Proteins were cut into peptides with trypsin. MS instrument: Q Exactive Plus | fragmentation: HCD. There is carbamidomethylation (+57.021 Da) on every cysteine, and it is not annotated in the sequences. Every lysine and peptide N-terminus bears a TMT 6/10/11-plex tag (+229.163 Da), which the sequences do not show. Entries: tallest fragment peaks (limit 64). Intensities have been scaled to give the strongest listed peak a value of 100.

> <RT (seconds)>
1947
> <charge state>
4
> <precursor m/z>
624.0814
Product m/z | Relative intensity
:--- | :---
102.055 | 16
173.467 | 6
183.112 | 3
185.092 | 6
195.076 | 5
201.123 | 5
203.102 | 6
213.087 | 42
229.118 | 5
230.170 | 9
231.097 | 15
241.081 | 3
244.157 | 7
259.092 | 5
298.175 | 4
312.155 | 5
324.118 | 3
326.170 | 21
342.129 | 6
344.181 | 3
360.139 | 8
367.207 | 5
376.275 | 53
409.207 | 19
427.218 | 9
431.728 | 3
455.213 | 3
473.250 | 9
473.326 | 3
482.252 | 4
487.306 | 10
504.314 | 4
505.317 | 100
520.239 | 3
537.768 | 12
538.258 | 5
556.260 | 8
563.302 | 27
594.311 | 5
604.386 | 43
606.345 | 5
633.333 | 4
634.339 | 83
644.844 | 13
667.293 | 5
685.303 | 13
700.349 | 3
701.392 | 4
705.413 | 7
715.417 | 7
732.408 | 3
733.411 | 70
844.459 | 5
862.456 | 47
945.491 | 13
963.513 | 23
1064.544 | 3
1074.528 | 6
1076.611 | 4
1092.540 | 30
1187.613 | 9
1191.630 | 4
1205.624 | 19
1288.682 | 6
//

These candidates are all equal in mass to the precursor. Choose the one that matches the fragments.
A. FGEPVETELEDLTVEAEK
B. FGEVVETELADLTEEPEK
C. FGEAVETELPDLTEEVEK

Candidate C, FGEAVETELPDLTEEVEK. Matched b and y fragment ions: 3 for A, 3 for B and 14 for C.

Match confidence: 0.99
Assigned peaks:
102.06: immonium E
185.09: int PD-CO
201.12: int VE-CO
203.10: int ET-CO
213.09: int PD
229.12: int VE
230.17: whole tag
231.10: int ET
241.08: int EE-H2O
244.16: y2-H2O++
259.09: int EE
326.17: int LPD
342.13: int ETE-H2O
344.18: int TEL
360.14: int ETE
376.28: y1
427.22: int PDLT
455.21: int ELPD
487.31: y2-H2O
505.32: y2
556.26: int PDLTE
563.30: b3
604.39: y3
606.35: a4
634.34: b4
644.84: y9++
685.30: int PDLTEE
701.39: y10++
705.41: a5
715.42: y4-H2O
733.41: b5
844.46: y5-H2O
862.46: b6
945.49: b7-H2O
1064.54: a8
1074.53: b8-H2O
1076.61: y7
1092.54: b8
1187.61: b9-H2O
1191.63: y8
1205.62: b9
1288.68: y9